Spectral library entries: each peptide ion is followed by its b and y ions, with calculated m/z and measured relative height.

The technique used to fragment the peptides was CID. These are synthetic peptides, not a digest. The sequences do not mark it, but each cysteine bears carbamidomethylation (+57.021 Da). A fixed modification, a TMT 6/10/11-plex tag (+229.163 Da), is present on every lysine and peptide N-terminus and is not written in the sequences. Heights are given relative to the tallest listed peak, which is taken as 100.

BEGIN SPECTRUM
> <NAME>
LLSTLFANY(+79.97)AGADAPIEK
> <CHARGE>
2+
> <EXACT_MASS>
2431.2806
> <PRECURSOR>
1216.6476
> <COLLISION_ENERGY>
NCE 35
#m/e | Rel. Int. | label
343.254 | 3 | b1+
376.276 | 17 | y1+
456.338 | 10 | b2+
505.318 | 14 | y2+
543.370 | 11 | b3+
550.811 | 1 | y9++
618.402 | 4 | y3+
644.418 | 10 | b4+
672.326 | 1 | y10++
715.455 | 45 | y4+
729.347 | 7 | y11++
757.502 | 29 | b5+
764.866 | 2 | y12++
786.492 | 100 | y5+
838.400 | 4 | y13++
894.942 | 2 | y14++
901.519 | 26 | y6+
904.570 | 35 | b6+
945.466 | 8 | y15++
972.556 | 10 | y7+
975.608 | 23 | b7+
988.982 | 9 | y16++
1029.578 | 30 | y8+
1045.524 | 8 | y17++
1089.651 | 24 | b8+
1100.615 | 32 | y9+
1332.680 | 16 | b9+
1343.645 | 20 | y10+
1403.717 | 18 | b10+
1457.688 | 21 | y11+
1460.739 | 9 | b11+
1528.725 | 22 | y12+
1531.776 | 12 | b12+
1646.803 | 60 | b13+
1675.793 | 21 | y13+
1717.840 | 19 | b14+
1788.877 | 9 | y14+
1814.893 | 2 | b15+
1889.925 | 4 | y15+
1927.977 | 7 | b16+
1976.957 | 11 | y16+
END SPECTRUM

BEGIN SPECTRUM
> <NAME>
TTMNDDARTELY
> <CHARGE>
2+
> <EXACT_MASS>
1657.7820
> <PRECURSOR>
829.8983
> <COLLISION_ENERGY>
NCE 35
#m/e | Rel. Int. | label
331.218 | 3 | b1+
432.266 | 3 | b2+
563.306 | 3 | b3+
567.774 | 7 | b8++
618.298 | 2 | b9++
677.349 | 3 | b4+
681.357 | 2 | y5+
682.819 | 18 | b10++
739.361 | 23 | b11++
752.394 | 100 | y6+
792.376 | 29 | b5+
867.421 | 22 | y7+
907.403 | 93 | b6+
978.440 | 4 | b7+
982.448 | 2 | y8+
1096.491 | 3 | y9+
1227.531 | 3 | y10+
1328.579 | 5 | y11+
END SPECTRUM

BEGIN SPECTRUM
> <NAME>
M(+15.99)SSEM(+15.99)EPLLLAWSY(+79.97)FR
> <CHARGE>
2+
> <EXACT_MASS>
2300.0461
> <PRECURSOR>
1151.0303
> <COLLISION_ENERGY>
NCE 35
#m/e | Rel. Int. | label
377.206 | 8 | b1+
464.238 | 5 | b2+
551.270 | 5 | b3+
565.217 | 9 | y3+
652.249 | 38 | y4+
673.339 | 2 | y10++
680.312 | 11 | b4+
737.860 | 2 | y11++
811.378 | 4 | y12++
827.348 | 7 | b5+
838.328 | 64 | y5+
875.899 | 3 | y13++
909.365 | 92 | y6+
919.415 | 3 | y14++
956.390 | 49 | b6+
962.931 | 8 | y15++
1022.450 | 55 | y7+
1053.443 | 9 | b7+
1135.534 | 29 | y8+
1166.527 | 11 | b8+
1248.618 | 6 | y9+
1279.611 | 36 | b9+
1345.670 | 100 | y10+
1392.695 | 43 | b10+
1463.732 | 27 | b11+
1474.713 | 5 | y11+
1621.748 | 16 | y12+
1649.812 | 14 | b12+
1736.844 | 3 | b13+
1750.791 | 2 | y13+
1837.823 | 4 | y14+
1924.855 | 14 | y15+
1979.873 | 1 | b14+
END SPECTRUM

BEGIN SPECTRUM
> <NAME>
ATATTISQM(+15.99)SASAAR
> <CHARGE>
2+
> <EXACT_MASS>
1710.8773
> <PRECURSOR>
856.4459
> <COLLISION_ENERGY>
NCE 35
#m/e | Rel. Int. | label
301.207 | 39 | b1+
355.169 | 4 | y7++
402.255 | 22 | b2+
404.225 | 9 | y4+
473.292 | 57 | b3+
475.262 | 17 | y5+
562.294 | 26 | y6+
569.780 | 9 | y11++
574.340 | 52 | b4+
620.304 | 4 | y12++
675.387 | 65 | b5+
709.330 | 22 | y7+
788.472 | 100 | b6+
837.388 | 13 | y8+
875.504 | 30 | b7+
924.420 | 57 | y9+
1003.562 | 17 | b8+
1037.504 | 30 | y10+
1138.552 | 22 | y11+
1150.598 | 26 | b9+
1237.630 | 13 | b10+
1239.600 | 35 | y12+
1308.667 | 13 | b11+
1310.637 | 13 | y13+
1395.699 | 17 | b12+
1411.685 | 39 | y14+
1537.773 | 17 | b14+
END SPECTRUM

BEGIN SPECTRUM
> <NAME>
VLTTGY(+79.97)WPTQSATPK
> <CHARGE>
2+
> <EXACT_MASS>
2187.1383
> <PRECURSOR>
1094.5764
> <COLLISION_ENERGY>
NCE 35
#m/e | Rel. Int. | label
329.239 | 7 | b1+
376.276 | 48 | y1+
442.323 | 17 | b2+
473.328 | 77 | y2+
529.806 | 4 | y8++
543.370 | 13 | b3+
574.376 | 9 | y3+
644.418 | 15 | b4+
645.413 | 11 | y4+
701.440 | 14 | b5+
732.445 | 29 | y5+
744.360 | 6 | y10++
772.871 | 5 | y11++
823.395 | 7 | y12++
860.504 | 19 | y6+
873.919 | 9 | y13++
930.461 | 12 | y14++
944.469 | 32 | b6+
961.552 | 17 | y7+
1058.604 | 100 | y8+
1130.548 | 47 | b7+
1227.601 | 10 | b8+
1244.684 | 24 | y9+
1328.649 | 7 | b9+
1456.708 | 12 | b10+
1487.713 | 4 | y10+
1543.740 | 3 | b11+
1544.735 | 13 | y11+
1614.777 | 6 | b12+
1645.782 | 9 | y12+
1715.824 | 8 | b13+
1746.830 | 7 | y13+
1812.877 | 12 | b14+
1859.914 | 7 | y14+
END SPECTRUM

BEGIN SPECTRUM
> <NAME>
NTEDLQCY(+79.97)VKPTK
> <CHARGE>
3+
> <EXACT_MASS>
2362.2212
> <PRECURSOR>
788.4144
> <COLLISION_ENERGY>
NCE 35
#m/e | Rel. Int. | label
344.213 | 7 | b1+
376.276 | 21 | y1+
445.261 | 5 | b2+
466.321 | 17 | y4++
477.323 | 5 | y2+
515.855 | 9 | y5++
574.376 | 86 | y3+
637.370 | 8 | y6++
689.330 | 81 | b4+
717.385 | 16 | y7++
802.414 | 12 | b5+
837.956 | 100 | y9++
895.433 | 92 | b10++
930.473 | 18 | b6+
931.634 | 23 | y4+
943.960 | 2 | b11++
994.484 | 5 | b12++
1010.515 | 15 | y12++
1030.703 | 6 | y5+
1090.504 | 4 | b7+
1333.533 | 3 | b8+
1432.602 | 4 | b9+
1433.763 | 4 | y7+
END SPECTRUM

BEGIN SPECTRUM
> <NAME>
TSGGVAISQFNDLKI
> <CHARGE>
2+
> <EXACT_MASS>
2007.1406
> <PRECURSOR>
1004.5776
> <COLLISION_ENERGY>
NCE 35
#m/e | Rel. Int. | label
331.218 | 2 | b1+
418.250 | 7 | b2+
475.271 | 3 | b3+
489.360 | 18 | y2+
532.293 | 18 | b4+
553.824 | 2 | y7++
597.340 | 3 | y8++
602.444 | 49 | y3+
631.361 | 32 | b5+
653.882 | 9 | y9++
689.401 | 12 | y10++
702.398 | 50 | b6+
717.471 | 10 | y4+
738.935 | 3 | y11++
767.446 | 10 | y12++
795.956 | 3 | y13++
815.482 | 48 | b7+
831.514 | 18 | y5+
839.472 | 20 | y14++
902.514 | 18 | b8+
939.030 | 100 | b14++
978.582 | 12 | y6+
1030.573 | 9 | b9+
1106.641 | 5 | y7+
1177.641 | 16 | b10+
1193.673 | 42 | y8+
1291.684 | 8 | b11+
1306.757 | 22 | y9+
1377.794 | 30 | y10+
1406.711 | 52 | b12+
1476.862 | 5 | y11+
1519.795 | 8 | b13+
1590.905 | 6 | y13+
1677.937 | 6 | y14+
END SPECTRUM

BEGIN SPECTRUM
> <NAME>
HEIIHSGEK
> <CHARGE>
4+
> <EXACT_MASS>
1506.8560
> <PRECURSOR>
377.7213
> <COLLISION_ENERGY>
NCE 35
#m/e | Rel. Int. | label
184.118 | 29 | b1++
188.642 | 4 | y1++
248.639 | 49 | b2++
253.163 | 5 | y2++
262.815 | 2 | y5+++
281.674 | 7 | y3++
287.171 | 25 | b5+++
300.510 | 43 | y6+++
305.182 | 15 | b3++
316.182 | 44 | b6+++
325.190 | 30 | y4++
335.189 | 38 | b7+++
338.204 | 22 | y7+++
361.724 | 42 | b4++
367.229 | 100 | b1+
376.276 | 2 | y1+
393.719 | 21 | y5++
430.253 | 64 | b5++
450.261 | 44 | y6++
473.769 | 9 | b6++
496.272 | 25 | b2+
502.280 | 21 | b7++
505.318 | 38 | y2+
506.803 | 33 | y7++
562.340 | 57 | y3+
566.801 | 4 | b8++
571.324 | 22 | y8++
609.356 | 9 | b3+
649.372 | 10 | y4+
722.440 | 28 | b4+
END SPECTRUM

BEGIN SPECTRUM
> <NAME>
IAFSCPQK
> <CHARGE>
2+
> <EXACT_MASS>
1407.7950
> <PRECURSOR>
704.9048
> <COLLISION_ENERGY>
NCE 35
#m/e | Rel. Int. | label
343.254 | 48 | b1+
376.276 | 100 | y1+
381.212 | 3 | y4++
414.291 | 22 | b2+
424.729 | 3 | y5++
504.334 | 11 | y2+
533.781 | 7 | y7++
561.360 | 28 | b3+
601.387 | 75 | y3+
648.392 | 30 | b4+
761.418 | 20 | y4+
808.422 | 27 | b5+
848.450 | 34 | y5+
905.475 | 7 | b6+
995.518 | 43 | y6+
1033.534 | 49 | b7+
1066.555 | 76 | y7+
END SPECTRUM

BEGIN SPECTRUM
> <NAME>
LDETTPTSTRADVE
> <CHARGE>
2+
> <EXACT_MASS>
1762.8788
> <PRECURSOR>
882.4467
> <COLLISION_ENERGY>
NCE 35
#m/e | Rel. Int. | label
343.254 | 4 | b1+
458.281 | 18 | b2+
587.324 | 7 | b3+
589.294 | 1 | y5+
666.354 | 8 | b10++
688.371 | 8 | b4+
690.342 | 2 | y6+
701.872 | 5 | b11++
711.323 | 3 | y13++
759.386 | 100 | b12++
777.374 | 3 | y7+
789.419 | 13 | b5+
808.920 | 22 | b13++
975.474 | 14 | y9+
987.520 | 3 | b7+
1074.552 | 2 | b8+
1076.522 | 4 | y10+
1175.599 | 1 | b9+
1177.570 | 9 | y11+
1306.612 | 16 | y12+
1421.639 | 5 | y13+
END SPECTRUM

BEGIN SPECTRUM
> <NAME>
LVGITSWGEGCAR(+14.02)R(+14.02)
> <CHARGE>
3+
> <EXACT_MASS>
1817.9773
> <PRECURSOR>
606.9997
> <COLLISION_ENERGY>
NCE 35
#m/e | Rel. Int. | label
189.135 | 19 | y1+
215.648 | 2 | y3++
295.663 | 1 | y4++
324.174 | 74 | y5++
343.254 | 38 | b1+
359.251 | 2 | y2+
388.695 | 5 | y6++
417.206 | 12 | y7++
430.288 | 4 | y3+
442.323 | 24 | b2+
499.344 | 48 | b3+
510.246 | 18 | y8++
553.762 | 10 | y9++
590.319 | 11 | y4+
612.428 | 31 | b4+
647.341 | 11 | y5+
660.828 | 7 | y11++
689.338 | 42 | y12++
713.476 | 40 | b5+
738.872 | 100 | y13++
776.383 | 5 | y6+
800.508 | 70 | b6+
815.932 | 96 | b13++
833.405 | 97 | y7+
986.587 | 6 | b7+
1019.484 | 2 | y8+
1043.609 | 9 | b8+
1172.651 | 25 | b9+
1207.564 | 2 | y10+
1229.673 | 2 | b10+
1389.703 | 1 | b11+
1460.740 | 1 | b12+
1476.738 | 1 | y13+
END SPECTRUM